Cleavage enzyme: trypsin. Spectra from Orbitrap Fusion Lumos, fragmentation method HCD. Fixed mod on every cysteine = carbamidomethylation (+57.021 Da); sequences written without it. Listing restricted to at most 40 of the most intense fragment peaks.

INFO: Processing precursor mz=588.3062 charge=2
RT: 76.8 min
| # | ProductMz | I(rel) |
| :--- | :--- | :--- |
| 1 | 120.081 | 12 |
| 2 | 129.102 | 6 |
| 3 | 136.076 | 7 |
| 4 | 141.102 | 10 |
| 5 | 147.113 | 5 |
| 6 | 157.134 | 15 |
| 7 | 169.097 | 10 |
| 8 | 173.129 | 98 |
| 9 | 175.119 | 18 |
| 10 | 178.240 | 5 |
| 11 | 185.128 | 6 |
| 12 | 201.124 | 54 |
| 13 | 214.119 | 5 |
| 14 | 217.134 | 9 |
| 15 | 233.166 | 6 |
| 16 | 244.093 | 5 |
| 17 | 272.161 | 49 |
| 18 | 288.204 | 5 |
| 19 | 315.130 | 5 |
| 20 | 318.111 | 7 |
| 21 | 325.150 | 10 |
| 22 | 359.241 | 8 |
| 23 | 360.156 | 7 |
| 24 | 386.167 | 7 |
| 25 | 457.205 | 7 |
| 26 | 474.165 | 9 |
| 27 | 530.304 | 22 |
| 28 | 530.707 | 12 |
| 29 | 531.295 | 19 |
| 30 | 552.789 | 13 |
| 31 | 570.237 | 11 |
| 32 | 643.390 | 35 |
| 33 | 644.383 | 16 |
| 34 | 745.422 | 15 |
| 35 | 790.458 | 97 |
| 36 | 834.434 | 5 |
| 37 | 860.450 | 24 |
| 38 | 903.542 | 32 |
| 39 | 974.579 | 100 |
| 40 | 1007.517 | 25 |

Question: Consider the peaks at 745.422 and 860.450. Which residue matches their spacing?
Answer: Here the gap is 115.028, a match for aspartate (D) with its residue mass of 115.027.

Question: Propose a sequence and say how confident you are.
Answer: APFDTLGDALR
Reliability: 99%

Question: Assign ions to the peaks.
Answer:
y9	1007.517
y8	860.450
y5	531.295
y1	175.119
y7	745.422
y10^2+	552.789
F immonium	120.081
a2	141.102
b2	169.097
y3	359.241
internal-PFD	360.156
internal-GDA	244.093
y2	288.204
Probably mixed in: TVAIFINQLR [z=2] - b2 201.124, b3 272.161, y4 530.304, y5 643.390, y6 790.458, y7 903.542, y8 974.579